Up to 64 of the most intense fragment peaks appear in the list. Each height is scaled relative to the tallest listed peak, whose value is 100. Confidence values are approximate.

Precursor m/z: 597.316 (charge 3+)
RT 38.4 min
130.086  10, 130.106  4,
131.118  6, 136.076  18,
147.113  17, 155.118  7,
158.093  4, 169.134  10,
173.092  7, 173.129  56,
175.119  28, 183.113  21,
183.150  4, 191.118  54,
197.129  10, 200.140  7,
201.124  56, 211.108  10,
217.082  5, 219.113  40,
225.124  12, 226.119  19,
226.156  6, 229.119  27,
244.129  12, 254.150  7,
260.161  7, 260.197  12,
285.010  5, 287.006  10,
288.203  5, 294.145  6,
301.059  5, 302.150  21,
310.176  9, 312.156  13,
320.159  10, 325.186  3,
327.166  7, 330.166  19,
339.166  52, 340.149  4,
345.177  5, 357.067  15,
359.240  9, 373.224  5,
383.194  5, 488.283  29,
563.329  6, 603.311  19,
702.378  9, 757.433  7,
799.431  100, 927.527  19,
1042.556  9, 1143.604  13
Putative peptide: FATVEVTDKPVDEALR
Match probability: 0.99
PTMs: none; Molecular formula: C79H128N20O27; Theoretical neutral mass: 1788.9258 Da; Bonds covered: 12 of 15; Observed mass: 1788.926 Da; Order not fixed by the main ion series: F1-A2, V4-V6
Peak labels:
130.086  10 ?, 130.106  4 ?,
131.118  6 ?, 136.076  18 ?,
147.113  17 ?, 155.118  7 ?,
158.093  4 y1-NH3, 169.134  10 int. PV-CO,
173.092  7 int. AT, 173.129  56 int. TV-CO,
175.119  28 y1, 183.113  21 int. TV-H2O,
183.150  4 ?, 191.118  54 a2,
197.129  10 int. PV, 200.140  7 ?,
201.124  56 int. TV, 211.108  10 int. VE-H2O,
217.082  5 int. TD, 219.113  40 b2,
225.124  12 ?, 226.119  19 ?,
226.156  6 int. KP, 229.119  27 int. VE,
244.129  12 int. DK, 254.150  7 ?,
260.161  7 ?, 260.197  12 ?,
285.010  5 ?, 287.006  10 ?,
288.203  5 y2, 294.145  6 ?,
301.059  5 ?, 302.150  21 b3-H2O,
310.176  9 ?, 312.156  13 int. PVD,
320.159  10 b3, 325.186  3 ?,
327.166  7 int. TDK-H2O, 330.166  19 int. TVE,
339.166  52 ?, 340.149  4 ?,
345.177  5 int. TDK, 357.067  15 ?,
359.240  9 y3, 373.224  5 ?,
383.194  5 ?, 488.283  29 y4,
563.329  6 ?, 603.311  19 y5,
702.378  9 y6, 757.433  7 ?,
799.431  100 y7, 927.527  19 y8,
1042.556  9 y9, 1143.604  13 y10

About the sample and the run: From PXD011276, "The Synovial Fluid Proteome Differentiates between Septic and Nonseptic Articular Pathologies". Origin (species): Equus caballus. The proteins were cleaved with trypsin. Data acquired on Q Exactive.